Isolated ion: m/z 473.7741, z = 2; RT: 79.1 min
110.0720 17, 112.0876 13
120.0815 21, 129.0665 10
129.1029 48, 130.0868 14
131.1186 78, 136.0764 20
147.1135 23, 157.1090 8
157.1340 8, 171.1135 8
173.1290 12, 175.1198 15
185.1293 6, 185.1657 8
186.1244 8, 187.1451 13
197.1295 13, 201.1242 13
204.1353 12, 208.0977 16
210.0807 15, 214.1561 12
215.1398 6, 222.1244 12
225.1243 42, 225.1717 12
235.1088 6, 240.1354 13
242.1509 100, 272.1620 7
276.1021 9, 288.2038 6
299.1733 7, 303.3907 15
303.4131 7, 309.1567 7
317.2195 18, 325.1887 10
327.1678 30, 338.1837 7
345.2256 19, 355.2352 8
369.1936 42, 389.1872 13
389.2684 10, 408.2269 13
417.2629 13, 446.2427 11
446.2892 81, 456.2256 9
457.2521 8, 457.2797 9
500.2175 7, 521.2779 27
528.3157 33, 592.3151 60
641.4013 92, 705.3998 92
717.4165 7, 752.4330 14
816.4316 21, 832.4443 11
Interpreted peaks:
y1-H2O 129.10
y1-NH3 130.09
y1 147.11
y2-H2O 186.12
y2 204.14
a2 214.16
b2-NH3 225.12
b2 242.15
internal AGM(ox) 276.10
y3 317.22
b3 355.24
internal LAGM(ox) 389.19
y4-H2O 446.24
y5-CH4SO 457.28
y5 521.28
y6-CH4SO 528.32
y6 592.32
y7-CH4SO 641.40
y7 705.40
y8-NH3 816.43
Candidates:
* LQLAGM(ox)LGK [very high]
PTMs: oxidation on M6; Formula: C41H75N11O12S; Monoisotopic mass: 945.5317 Da; Share of listed intensity explained: 49%; Bond coverage: 6 of 8; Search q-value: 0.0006; Protein: MICOS complex subunit Mic60 (Mitofilin, P91928); Protein positions: 514-522; Protein's organism: Drosophila melanogaster; Residues whose order the peaks leave open: L1-Q2, G5-M6

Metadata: Organism: Drosophila melanogaster. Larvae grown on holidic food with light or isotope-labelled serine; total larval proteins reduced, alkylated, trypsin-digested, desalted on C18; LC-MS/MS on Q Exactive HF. Proteins were proteolysed with trypsin. These are HCD spectra.